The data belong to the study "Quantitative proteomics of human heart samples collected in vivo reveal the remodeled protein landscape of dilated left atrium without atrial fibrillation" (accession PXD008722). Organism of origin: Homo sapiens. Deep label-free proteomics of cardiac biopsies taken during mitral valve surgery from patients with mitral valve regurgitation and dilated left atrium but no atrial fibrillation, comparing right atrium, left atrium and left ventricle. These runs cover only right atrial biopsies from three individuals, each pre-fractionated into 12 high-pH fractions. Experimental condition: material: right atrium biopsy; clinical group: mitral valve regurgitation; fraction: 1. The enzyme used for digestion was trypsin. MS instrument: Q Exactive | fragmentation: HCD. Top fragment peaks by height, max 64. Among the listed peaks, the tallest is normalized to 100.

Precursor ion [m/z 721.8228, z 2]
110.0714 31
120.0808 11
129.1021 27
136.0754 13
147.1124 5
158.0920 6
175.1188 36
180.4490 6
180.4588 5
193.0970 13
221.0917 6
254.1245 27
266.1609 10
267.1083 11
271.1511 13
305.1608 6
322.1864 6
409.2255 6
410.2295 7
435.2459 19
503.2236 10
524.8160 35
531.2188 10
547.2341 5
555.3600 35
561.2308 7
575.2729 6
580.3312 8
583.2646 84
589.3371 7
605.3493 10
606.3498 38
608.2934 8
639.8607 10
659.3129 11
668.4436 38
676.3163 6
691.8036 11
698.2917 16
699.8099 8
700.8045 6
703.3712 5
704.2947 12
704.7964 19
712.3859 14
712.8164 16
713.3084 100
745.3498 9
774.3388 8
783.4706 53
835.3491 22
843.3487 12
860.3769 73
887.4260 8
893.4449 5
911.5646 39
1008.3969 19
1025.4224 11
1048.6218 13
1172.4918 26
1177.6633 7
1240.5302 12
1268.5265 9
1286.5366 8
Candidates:
  NRFW(kyn)HDTC(cam)FR [90%]
Modifications: oxidation to kynurenine on W4 and carbamidomethylation on C8 | Elemental formula: C63H87N21O17S | Precursor mass error: +0.1 ppm | Cleavages seen: 7 of 9 | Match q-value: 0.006 | From protein: Four and a half LIM domains protein 1 (FHL1, Q13642) | Residues: 58-67 | Observed mass: 1441.631 Da | Order not fixed by the main ion series: N1-R2, T7-C8
Fragment annotation: imm H 110.0714, imm F 120.0808, y1-NH3 158.0920, y1 175.1188, b2-NH3 254.1245, b2 271.1511, y2-NH3 305.1608, y2 322.1864, b8^2+ 561.2308, y4 583.2646, b4 608.2934, y5 698.2917, precursor-H2O^2+ 712.8164, precursor-NH3^2+ 713.3084, b5 745.3498, y6 835.3491, b6-NH3 843.3487, b6 860.3769, y7-NH3 1008.3969, y7 1025.4224, y8 1172.4918, a9 1240.5302, b9 1268.5265